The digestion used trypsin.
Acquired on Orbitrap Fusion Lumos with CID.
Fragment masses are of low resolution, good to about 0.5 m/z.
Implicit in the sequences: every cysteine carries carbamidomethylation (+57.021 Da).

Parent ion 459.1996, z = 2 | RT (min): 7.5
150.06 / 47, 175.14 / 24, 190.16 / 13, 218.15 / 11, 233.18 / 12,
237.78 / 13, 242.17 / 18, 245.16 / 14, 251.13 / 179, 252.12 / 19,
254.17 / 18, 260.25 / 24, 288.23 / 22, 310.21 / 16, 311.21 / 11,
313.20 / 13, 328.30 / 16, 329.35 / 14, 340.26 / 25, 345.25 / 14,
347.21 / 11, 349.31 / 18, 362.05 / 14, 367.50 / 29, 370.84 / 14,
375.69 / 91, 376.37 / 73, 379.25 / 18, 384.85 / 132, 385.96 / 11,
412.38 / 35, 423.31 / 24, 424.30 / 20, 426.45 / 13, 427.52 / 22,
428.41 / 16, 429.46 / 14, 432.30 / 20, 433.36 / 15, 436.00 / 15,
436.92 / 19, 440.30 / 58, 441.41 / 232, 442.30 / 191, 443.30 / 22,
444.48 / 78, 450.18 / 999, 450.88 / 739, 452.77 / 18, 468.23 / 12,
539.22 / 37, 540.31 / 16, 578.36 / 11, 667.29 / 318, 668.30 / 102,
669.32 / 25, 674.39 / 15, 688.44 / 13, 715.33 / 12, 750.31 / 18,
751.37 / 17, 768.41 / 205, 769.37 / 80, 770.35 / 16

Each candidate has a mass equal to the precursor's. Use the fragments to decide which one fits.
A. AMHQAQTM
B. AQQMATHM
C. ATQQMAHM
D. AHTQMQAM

Option A.

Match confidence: 0.99
Fragment annotation: y1 = 150.06, a2 = 175.14, y2 = 251.13, b3 = 340.26, b7-H2O 2+ = 375.69, b7 2+ = 384.85, y4-H2O = 432.30, a4 = 440.30, b5 = 539.22, b5 iso1 = 540.31, b6 = 667.29, b6 iso1 = 668.30, b7 = 768.41, b7 iso1 = 769.37